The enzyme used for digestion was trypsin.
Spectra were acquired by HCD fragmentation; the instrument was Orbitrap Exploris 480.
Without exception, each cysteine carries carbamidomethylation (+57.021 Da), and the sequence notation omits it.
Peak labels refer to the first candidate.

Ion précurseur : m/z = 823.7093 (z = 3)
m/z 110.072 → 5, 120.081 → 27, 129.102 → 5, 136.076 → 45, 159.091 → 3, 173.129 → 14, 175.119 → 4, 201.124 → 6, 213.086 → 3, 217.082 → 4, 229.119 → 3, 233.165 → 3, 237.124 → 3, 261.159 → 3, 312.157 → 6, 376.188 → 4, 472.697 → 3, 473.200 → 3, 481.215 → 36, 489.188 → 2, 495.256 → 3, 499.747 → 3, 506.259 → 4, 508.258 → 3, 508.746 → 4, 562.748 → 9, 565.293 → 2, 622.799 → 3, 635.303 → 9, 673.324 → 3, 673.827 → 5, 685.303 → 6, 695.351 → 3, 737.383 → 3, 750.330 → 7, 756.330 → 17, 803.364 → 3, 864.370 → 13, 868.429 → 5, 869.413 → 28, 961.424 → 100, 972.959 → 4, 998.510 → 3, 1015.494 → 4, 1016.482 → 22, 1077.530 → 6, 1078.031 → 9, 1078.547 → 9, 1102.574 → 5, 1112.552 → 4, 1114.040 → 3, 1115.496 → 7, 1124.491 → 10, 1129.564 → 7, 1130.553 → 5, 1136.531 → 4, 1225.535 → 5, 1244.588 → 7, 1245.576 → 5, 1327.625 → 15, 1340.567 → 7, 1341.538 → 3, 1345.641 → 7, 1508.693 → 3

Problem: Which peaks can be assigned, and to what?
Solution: {"y1 +R": 175.119, "y4 +TTE": 506.259, "y5 +E": 635.303, "y6 +D": 750.330, "y7 +N": 864.370, "y8 +P": 961.424, "y8^2": 481.215, "y9 +Y": 1124.491, "y9^2": 562.748, "y10 +T": 1225.535, "y11 +D": 1340.567, "b6": 685.303, "b7 +A": 756.330, "b8 +I": 869.413, "b9 +F": 1016.482, "b9^2": 508.746, "b10 +L": 1129.564, "b10^2": 565.293, "b11 +D": 1244.588, "b11^2": 622.799, "b12 +T": 1345.641, "b12^2": 673.324, "b13 +Y": 1508.693, "y8-NH3^2": 472.697, "b9-H2O^2": 499.747, "b10-NH3": 1112.552, "b12-H2O": 1327.625, "int LD-CO": 201.124, "int DT": 217.082, "int LD": 229.119, "int IF-CO": 233.165, "int IF": 261.159, "int FLD": 376.188, "H immonium": 110.072, "F immonium": 120.081, "Y immonium": 136.076, "y8-NH3^2 isotope": 473.200, "b12^2 isotope": 673.827}

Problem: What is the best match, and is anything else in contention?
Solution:
#1 DN[Deamidated]FHGLAIFLDTYPNDETTER (90%)

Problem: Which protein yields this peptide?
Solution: Vesicular integral-membrane protein VIP36 (Lman2, Q9DBH5), residues 154 to 174.

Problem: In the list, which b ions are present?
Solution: b6, b7, b8, b9, b10, b11, b12 and b13.

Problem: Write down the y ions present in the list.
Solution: y1, y4, y5, y6, y7, y8, y9, y10 and y11.

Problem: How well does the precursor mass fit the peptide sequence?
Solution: The mass error is -2.9 ppm, as the calculated m/z is 823.7117.